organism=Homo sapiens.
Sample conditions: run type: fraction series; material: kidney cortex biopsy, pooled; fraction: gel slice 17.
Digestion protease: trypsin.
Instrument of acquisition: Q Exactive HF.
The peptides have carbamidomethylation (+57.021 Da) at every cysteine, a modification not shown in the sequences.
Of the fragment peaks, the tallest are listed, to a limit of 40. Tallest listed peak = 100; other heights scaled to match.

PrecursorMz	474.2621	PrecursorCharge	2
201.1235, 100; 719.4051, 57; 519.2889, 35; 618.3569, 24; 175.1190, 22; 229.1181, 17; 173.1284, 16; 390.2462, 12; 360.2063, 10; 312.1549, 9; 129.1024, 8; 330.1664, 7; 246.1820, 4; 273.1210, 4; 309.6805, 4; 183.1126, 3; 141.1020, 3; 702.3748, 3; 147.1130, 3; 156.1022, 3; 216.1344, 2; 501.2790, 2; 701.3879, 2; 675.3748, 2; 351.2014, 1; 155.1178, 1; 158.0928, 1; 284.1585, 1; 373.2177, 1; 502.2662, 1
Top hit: DITVESKR
Estimated confidence: 99%
Precursor mass error: +1.4 ppm
Cleavages seen: 5 of 7
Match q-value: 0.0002
Interpreted peaks:
201.1235, 100 a2; 719.4051, 57 y6; 519.2889, 35 y4; 618.3569, 24 y5; 175.1190, 22 y1; 229.1181, 17 b2; 173.1284, 16 none; 390.2462, 12 y3; 360.2063, 10 y6++; 312.1549, 9 b3-H2O; 129.1024, 8 none; 330.1664, 7 b3; 246.1820, 4 none; 273.1210, 4 none; 309.6805, 4 y5++; 183.1126, 3 none; 141.1020, 3 none; 702.3748, 3 y6-NH3; 147.1130, 3 none; 156.1022, 3 none; 216.1344, 2 internal-SK; 501.2790, 2 y4-H2O; 701.3879, 2 y6-H2O; 675.3748, 2 none; 351.2014, 1 y6-H2O++; 155.1178, 1 none; 158.0928, 1 y1-NH3; 284.1585, 1 none; 373.2177, 1 y3-NH3; 502.2662, 1 y4-NH3